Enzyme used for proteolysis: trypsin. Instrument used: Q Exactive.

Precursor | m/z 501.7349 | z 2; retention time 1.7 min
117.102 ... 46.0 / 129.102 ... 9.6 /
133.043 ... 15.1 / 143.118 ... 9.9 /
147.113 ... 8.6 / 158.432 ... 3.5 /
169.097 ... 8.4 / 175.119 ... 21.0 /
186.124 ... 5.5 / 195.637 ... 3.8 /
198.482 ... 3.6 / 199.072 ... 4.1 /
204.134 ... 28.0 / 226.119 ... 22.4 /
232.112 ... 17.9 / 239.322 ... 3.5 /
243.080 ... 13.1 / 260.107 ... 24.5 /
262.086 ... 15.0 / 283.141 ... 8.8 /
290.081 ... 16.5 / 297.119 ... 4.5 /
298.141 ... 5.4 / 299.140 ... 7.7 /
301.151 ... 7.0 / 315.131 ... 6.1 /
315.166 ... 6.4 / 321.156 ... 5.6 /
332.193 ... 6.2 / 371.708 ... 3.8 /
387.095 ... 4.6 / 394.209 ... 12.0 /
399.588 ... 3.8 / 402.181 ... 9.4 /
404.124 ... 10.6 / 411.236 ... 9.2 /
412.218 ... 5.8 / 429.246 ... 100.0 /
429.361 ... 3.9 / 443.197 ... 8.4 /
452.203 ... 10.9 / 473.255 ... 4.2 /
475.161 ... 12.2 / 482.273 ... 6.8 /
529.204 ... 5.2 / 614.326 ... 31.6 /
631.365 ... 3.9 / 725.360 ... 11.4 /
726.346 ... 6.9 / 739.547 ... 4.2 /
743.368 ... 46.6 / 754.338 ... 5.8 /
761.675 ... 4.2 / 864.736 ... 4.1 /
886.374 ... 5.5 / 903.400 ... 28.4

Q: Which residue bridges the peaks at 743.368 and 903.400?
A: Peak-to-peak difference 160.032; matches cysteine (C) with carbamidomethylation, residue mass 160.031.

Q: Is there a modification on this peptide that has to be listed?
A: Yes, the peptide is modified: carbamidomethylation on C2.

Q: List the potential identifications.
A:
1. VC(+57.02)ENAPQGK - highly likely

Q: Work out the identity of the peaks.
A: 129.102 (y1-H2O); 133.043 (immonium C(cam)); 147.113 (y1); 169.097 (int(AP)); 186.124 (y2-H2O); 204.134 (y2); 226.119 (int(PQ)); 232.112 (a2); 260.107 (b2); 262.086 (int(C(+57.02)E-CO)); 283.141 (int(NAP)); 290.081 (int(C(+57.02)E)); 297.119 (int(ENA-H2O)); 315.131 (int(ENA)); 315.166 (y3-NH3); 332.193 (y3); 404.124 (int(C(+57.02)EN)); 411.236 (y4-H2O); 412.218 (y4-NH3); 429.246 (y4); 443.197 (y8-H2O 2+); 452.203 (y8 2+); 475.161 (int(C(+57.02)ENA)); 614.326 (y6); 725.360 (y7-H2O); 726.346 (y7-NH3); 743.368 (y7); 886.374 (y8-NH3); 903.400 (y8)

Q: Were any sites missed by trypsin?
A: The peptide contains none.

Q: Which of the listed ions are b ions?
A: b2.

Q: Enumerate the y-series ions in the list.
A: y1, y2, y3, y4, y6, y7 and y8.